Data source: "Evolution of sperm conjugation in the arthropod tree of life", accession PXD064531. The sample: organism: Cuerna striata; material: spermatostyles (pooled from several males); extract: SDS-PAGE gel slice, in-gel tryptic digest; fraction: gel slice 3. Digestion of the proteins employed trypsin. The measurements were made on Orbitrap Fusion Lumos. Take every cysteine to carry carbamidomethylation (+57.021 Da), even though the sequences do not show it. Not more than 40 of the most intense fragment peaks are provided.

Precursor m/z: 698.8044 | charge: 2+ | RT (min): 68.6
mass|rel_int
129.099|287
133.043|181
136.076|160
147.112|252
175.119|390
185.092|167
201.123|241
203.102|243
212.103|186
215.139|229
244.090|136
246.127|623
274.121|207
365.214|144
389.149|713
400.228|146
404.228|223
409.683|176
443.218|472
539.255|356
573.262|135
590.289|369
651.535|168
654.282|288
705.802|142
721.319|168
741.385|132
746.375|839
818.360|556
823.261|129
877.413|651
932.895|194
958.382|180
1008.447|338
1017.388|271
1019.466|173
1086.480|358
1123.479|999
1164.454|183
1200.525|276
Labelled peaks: 175.119 y1 | 404.228 y4 | 590.289 y6 | 746.375 y8 | 877.413 y9 | 1008.447 y10 | 1123.479 y11 | 274.121 b2 | 389.149 b3 | 573.262 y6-NH3 | 133.043 a1 | 246.127 a2
Assignment: CLDMMGVGEAGTR
How sure: high
PTMs: only the fixed ones; Calculated monoisotopic mass: 1395.5945 Da; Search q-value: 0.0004; Observed mass: 1395.594 Da; Stretches of unproven order: C1-L2, G6-V7, G8-E9, A10-T12
Probably co-isolated: TECEDRPEFIPYDHMR (3+), giving 443.218 y3 | 818.360 y6 | 1017.388 b8 | 1164.454 b9